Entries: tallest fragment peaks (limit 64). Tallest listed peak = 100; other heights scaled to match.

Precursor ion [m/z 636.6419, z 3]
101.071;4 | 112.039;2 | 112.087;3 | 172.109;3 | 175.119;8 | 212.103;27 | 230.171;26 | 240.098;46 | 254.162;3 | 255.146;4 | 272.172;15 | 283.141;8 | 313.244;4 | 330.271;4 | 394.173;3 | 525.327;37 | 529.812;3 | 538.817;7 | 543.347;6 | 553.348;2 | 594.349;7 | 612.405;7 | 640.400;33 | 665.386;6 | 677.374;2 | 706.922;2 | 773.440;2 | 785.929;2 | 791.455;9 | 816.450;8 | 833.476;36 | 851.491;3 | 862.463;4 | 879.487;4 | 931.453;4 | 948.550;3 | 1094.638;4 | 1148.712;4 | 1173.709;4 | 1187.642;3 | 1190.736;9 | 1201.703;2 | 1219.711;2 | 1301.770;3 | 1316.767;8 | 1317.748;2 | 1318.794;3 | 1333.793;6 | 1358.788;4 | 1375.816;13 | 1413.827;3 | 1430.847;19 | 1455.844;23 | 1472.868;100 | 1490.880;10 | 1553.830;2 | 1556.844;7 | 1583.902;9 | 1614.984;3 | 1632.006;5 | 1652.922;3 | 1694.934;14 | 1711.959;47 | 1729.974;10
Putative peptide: [Acetyl]-S[Phospho]QPGQK[TMT6plex]PAAS[Phospho]PRPR, 99%
PTMs: acetylation on the N-terminus, phosphorylation on S1, a TMT 6/10/11-plex tag on K6 and phosphorylation on S10
Elemental formula: C72[13C]4H129N24[15N]O28P2
Share of listed intensity explained: 57%
Backbone bonds with an ion: 5 of 13
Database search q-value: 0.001
Taxon: Homo sapiens
Stretches of unproven order: S1-Q2, P3-K6, P7-S10, P11-R12
Ions assigned:
101.07 → immonium Q
112.09 → immonium R-NH3
175.12 → y1
230.17 → cleaved tag
240.10 → b2-H3PO4
254.16 → y2-H2O
255.15 → y2-NH3
272.17 → y2
283.14 → int. QPG
394.17 → b4-H3PO4
525.33 → y4
543.35 → int. GQK[TMT6plex]
594.35 → y5-H3PO4
640.40 → int. PGQK[TMT6plex]
665.39 → y6-H3PO4
785.93 → y12^2
833.48 → y8-H3PO4
879.49 → b6-H3PO4
931.45 → y8
1190.74 → y9-H3PO4
1318.79 → y10-H3PO4
1375.82 → y11-H3PO4
1472.87 → y12-H3PO4
1553.83 → y12-NH3

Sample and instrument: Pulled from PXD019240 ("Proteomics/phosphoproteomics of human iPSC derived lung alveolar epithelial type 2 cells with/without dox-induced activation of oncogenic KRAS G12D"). Biological source: Homo sapiens. The sample: strain: iPSC line with NKX2-1 GFP and SFTPC tdTomato reporters; material: iPSC-derived alveolar epithelial type 2 cells; genotype: doxycycline-inducible KRAS G12D in AAVS1; extract: phosphopeptide enrichment; tmt mix: doxycycline vs vehicle. The proteins had been digested by trypsin. The mass spectrometer was Q Exactive HF-X. The peak lists were processed by MaxQuant, which moves fragments of known charge to their 1+ m/z.